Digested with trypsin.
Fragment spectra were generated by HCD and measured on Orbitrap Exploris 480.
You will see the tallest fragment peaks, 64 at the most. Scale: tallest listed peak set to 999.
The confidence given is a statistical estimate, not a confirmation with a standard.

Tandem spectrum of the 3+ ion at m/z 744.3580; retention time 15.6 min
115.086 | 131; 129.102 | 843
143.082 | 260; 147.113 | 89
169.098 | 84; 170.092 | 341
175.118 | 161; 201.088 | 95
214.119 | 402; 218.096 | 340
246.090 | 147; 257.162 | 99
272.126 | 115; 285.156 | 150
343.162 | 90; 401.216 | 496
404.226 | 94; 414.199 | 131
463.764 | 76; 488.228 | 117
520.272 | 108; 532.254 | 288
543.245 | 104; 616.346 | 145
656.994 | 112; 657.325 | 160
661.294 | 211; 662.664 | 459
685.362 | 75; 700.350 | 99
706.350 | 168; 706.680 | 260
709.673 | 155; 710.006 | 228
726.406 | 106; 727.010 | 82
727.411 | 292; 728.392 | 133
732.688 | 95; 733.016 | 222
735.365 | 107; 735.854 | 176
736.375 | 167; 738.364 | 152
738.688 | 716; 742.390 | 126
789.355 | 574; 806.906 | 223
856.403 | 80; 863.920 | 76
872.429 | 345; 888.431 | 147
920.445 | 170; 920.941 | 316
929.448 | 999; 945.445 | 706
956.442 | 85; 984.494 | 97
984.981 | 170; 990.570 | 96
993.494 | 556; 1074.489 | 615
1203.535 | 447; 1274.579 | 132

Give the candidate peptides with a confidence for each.
NMKNMENLTNDRLHTNGTK (secure, 99%)

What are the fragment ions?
[(929.448, "y16++"), (129.102, "y1-H2O"), (738.688, "p-NH3+++"), (993.494, "y17++"), (401.216, "y4-H2O"), (662.664, "y17+++"), (872.429, "y15++"), (218.096, "a2"), (920.941, "y16-NH3++"), (706.680, "y18+++ 13C"), (806.906, "y14++"), (920.445, "y16-H2O++"), (984.981, "y17-NH3++"), (706.350, "y18+++"), (657.325, "y6"), (246.090, "b2"), (742.390, "y13++"), (488.228, "b4"), (520.272, "y5"), (984.494, "y17-H2O++"), (147.113, "y1"), (856.403, "b14++"), (463.764, "y8++"), (863.920, "y15-NH3++"), (685.362, "y12++")]
Probably mixed in: AAAAEEGVQEMPER, charge 2, m/z 744.34; its peaks: b2 143.082, y1 175.118, b3 214.119, b4 285.156, b5 414.199, y4 532.254, b6 543.245, y5 661.294, y6 789.355, y8 945.445, y9 1074.489, y10 1203.535